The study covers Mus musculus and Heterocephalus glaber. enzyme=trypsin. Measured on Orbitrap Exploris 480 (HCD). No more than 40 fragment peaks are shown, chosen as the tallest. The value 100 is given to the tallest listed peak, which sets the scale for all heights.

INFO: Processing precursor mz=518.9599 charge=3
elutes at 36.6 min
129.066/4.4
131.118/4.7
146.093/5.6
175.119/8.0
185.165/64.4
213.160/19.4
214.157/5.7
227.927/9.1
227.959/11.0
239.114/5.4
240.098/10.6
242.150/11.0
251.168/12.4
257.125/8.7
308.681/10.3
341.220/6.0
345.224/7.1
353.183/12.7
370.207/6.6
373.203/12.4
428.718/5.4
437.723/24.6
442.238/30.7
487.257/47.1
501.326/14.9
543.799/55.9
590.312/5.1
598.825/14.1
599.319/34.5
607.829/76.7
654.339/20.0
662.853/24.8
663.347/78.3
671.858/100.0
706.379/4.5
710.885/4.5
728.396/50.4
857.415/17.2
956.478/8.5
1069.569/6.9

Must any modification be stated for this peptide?
The answer is no.

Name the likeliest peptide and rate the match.
VLQQLVEEDRIGR
Certainty: 0.99

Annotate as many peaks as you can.
671.858 -> y11++, 663.347 -> y11-NH3++, 607.829 -> y10++, 185.165 -> a2, 543.799 -> y9++, 728.396 -> y12++, 487.257 -> y8++, 662.853 -> y11-H2O++, 437.723 -> y7++, 213.160 -> b2, 857.415 -> y7-NH3, 501.326 -> y4, 598.825 -> y10-H2O++, 373.203 -> y6++, 251.168 -> y4++, 242.150 -> internal-LQ, 308.681 -> y5++, 257.125 -> internal-QQ, 956.478 -> y8-NH3, 175.119 -> y1, 345.224 -> y3, 1069.569 -> y9-NH3, 370.207 -> internal-LQQ, 341.220 -> b3, 214.157 -> internal-LQ-CO, 428.718 -> y7-H2O++